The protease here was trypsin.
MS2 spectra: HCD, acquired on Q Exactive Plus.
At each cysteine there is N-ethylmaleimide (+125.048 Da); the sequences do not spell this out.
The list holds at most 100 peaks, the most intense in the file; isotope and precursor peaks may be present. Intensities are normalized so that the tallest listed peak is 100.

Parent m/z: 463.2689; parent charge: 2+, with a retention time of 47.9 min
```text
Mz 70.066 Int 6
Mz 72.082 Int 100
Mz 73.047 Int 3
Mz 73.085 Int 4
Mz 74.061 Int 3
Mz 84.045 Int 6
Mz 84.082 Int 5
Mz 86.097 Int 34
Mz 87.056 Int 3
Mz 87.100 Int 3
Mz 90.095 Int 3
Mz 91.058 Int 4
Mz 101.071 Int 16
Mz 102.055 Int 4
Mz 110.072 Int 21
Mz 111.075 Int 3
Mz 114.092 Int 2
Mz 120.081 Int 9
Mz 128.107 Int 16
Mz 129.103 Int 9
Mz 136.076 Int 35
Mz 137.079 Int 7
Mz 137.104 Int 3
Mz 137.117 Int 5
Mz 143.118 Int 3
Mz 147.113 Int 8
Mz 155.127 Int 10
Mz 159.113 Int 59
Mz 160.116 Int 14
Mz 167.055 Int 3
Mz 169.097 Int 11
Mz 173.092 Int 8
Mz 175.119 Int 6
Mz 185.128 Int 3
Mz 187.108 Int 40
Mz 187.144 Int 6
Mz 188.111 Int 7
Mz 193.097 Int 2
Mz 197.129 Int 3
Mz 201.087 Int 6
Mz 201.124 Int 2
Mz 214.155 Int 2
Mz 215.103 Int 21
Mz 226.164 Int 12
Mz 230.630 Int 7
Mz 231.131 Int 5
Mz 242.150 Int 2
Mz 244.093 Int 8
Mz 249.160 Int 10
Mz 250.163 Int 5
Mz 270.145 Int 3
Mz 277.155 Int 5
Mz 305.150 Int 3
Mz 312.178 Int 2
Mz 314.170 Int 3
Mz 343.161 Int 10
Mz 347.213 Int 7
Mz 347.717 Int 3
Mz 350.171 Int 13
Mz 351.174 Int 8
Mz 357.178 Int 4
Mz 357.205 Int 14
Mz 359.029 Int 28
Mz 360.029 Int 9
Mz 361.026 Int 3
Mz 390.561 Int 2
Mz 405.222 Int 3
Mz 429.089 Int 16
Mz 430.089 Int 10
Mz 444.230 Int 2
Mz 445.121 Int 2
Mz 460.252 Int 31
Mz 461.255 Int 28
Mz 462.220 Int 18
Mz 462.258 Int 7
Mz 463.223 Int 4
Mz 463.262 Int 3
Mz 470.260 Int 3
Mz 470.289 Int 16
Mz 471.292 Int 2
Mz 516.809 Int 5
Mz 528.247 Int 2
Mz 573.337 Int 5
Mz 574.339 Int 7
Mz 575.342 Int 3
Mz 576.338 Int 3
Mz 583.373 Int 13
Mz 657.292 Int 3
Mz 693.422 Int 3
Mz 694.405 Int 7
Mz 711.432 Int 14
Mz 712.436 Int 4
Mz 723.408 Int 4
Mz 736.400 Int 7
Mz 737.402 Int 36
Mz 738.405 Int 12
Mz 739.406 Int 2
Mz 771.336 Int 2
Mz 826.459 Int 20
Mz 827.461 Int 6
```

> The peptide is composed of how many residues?
Residue count: 8.

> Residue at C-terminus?
Lysine (K)

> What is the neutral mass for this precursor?
Mass (neutral) 924.523 Da, computed as (m/z − 1.00728) × 2.

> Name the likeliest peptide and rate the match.
VDQIIMAK(+8)
Match probability: 99%

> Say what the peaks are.
72.082	Imm-V
73.085	Imm-V 13C
84.045	Imm-Q-NH3
86.097	Imm-L/I
87.100	Imm-L/I 13C
101.071	Imm-Q
137.117	y1-H2O
155.127	y1
187.108	a2
188.111	a2 13C
215.103	b2
226.164	y2
343.161	b3
357.178	int DQI
357.205	y3
405.222	y7-NH3 2+
470.260	int DQII
470.289	y4
471.292	y4 13C
583.373	y5
694.405	y6-NH3
711.432	y6
712.436	y6 13C
826.459	y7
827.461	y7 13C

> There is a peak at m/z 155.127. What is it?
The peak at m/z 155.127 is assigned to y1, which represents the last residue (K), charge 1+.

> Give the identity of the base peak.
Ion Imm-V is the peak at m/z 72.082: the immonium ion of valine.